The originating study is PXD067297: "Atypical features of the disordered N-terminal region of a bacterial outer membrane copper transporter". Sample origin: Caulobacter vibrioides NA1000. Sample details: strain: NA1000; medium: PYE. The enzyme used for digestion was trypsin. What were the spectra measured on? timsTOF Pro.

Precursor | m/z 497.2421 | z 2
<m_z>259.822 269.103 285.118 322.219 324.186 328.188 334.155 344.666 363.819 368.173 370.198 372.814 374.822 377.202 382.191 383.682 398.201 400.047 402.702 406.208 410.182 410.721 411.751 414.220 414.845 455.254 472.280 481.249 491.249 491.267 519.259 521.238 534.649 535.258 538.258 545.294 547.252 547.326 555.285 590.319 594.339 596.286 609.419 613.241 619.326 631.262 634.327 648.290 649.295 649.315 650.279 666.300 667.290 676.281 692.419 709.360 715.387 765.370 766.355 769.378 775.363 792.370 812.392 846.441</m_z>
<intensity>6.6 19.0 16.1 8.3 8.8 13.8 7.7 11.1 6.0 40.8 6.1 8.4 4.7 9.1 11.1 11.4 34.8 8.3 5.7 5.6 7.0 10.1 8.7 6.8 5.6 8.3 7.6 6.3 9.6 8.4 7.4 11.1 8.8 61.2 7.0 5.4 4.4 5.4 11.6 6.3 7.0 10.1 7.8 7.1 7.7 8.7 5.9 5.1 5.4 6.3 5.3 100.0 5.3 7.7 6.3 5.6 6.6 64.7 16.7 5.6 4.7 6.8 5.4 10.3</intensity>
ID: DLVMHLHE (confidence 99%)
Modified residues: none; Theoretical neutral mass: 992.4750 Da; Precursor error: -5.3 ppm; From protein: glutathione-specific gamma-glutamylcyclotransferase (CCNA_02303, A0A0H3CAC2); Residues: 153-160; Protein's organism: Caulobacter vibrioides; Measured neutral mass: 992.470 Da; Peptide ends: one end was not made by the enzyme
Interpreted peaks: internal MH (269.10) | y2+ (285.12) | b3+ (328.19) | internal VMH (368.17) | internal MHL (382.19) | y3+ (398.20) | y4+ (535.26) | b5+ (596.29) | y5-H2O+ (648.29) | y5+ (666.30) | b6+ (709.36) | y6+ (765.37) | b7+ (846.44)